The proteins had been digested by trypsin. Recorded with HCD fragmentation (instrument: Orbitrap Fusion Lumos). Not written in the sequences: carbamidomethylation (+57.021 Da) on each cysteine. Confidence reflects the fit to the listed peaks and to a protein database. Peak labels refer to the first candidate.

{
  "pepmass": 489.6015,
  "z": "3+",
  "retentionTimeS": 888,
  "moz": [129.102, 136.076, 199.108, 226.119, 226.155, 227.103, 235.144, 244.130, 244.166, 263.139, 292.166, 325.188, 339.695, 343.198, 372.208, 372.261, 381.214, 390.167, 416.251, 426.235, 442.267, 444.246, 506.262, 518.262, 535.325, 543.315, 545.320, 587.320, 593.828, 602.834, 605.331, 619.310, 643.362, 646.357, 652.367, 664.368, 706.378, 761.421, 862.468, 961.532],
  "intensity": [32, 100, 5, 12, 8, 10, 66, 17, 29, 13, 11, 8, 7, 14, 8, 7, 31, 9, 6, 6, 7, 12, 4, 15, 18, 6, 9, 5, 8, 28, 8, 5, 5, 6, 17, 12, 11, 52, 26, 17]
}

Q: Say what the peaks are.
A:
- 244.166: y2
- 372.261: y3
- 535.325: y4
- 664.368: y5
- 761.421: y6
- 381.214: y6 2+
- 862.468: y7
- 961.532: y8
- 545.320: y9 2+
- 602.834: y10 2+
- 652.367: y11 2+
- 263.139: b2
- 506.262: b4
- 605.331: b5
- 706.378: b6
- 129.102: y1-H2O
- 226.155: y2-H2O
- 646.357: y5-H2O
- 372.208: y6-H2O 2+
- 593.828: y10-H2O 2+
- 643.362: y11-H2O 2+
- 587.320: b5-H2O
- 235.144: a2
- 199.108: int. TP
- 227.103: int. PE
- 244.130: int. DK
- 292.166: int. YK
- 343.198: int. VDK
- 390.167: int. PEY
- 442.267: int. VDKV
- 444.246: int. DKVT
- 518.262: int. PEYK
- 136.076: imm(Y)

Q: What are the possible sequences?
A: {"YVDKVTPEYKPK": 0.99}

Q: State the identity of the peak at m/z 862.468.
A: What appears at m/z 862.468 is y7, namely the last 7 residues (TPEYKPK), charge 1+.

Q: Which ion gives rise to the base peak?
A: m/z 136.076 is labelled imm(Y), which refers to the immonium ion of tyrosine.

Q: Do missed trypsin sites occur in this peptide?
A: 1 found, after K4.

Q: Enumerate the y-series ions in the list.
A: y2, y3, y4, y5, y6, y7, y8, y9, y10 and y11.